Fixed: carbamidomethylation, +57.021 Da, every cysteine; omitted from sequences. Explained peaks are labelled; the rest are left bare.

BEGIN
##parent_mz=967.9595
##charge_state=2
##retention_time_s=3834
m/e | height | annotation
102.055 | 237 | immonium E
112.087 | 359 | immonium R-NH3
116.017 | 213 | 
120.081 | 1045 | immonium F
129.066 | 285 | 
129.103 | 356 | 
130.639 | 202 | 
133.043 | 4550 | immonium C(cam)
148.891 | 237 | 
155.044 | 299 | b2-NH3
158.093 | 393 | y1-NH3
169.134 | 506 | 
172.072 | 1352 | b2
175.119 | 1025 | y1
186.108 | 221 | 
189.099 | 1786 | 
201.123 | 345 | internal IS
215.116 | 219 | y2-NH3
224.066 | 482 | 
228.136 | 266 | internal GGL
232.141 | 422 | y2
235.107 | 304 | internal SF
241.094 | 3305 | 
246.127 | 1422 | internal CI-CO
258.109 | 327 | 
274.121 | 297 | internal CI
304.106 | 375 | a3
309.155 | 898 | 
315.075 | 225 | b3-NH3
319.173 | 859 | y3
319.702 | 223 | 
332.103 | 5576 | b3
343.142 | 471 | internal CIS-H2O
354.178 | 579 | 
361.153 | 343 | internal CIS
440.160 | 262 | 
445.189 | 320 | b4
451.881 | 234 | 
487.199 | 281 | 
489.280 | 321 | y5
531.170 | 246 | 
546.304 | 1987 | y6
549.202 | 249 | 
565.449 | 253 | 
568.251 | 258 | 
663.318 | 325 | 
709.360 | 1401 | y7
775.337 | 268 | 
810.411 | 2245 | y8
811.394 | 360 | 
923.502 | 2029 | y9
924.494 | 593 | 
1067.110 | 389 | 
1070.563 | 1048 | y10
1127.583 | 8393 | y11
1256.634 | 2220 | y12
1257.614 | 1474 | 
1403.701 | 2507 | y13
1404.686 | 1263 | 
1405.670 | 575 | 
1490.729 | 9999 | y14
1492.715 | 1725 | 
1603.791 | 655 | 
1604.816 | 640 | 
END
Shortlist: {"GNCISFEGFITYGGLSGR": "99%"}
PTMs: only the fixed ones
Chemical formula: C85H127N23O27S
Cleavages seen: 15 of 17
Order taken from the database: G1-N2, G14-L15

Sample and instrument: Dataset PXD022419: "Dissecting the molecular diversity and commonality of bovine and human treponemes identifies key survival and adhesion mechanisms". Recorded for this sample: organism: Treponema pedis; material: cell pellet. Digestion enzyme: trypsin. Tandem mass spectra were obtained on Q Exactive.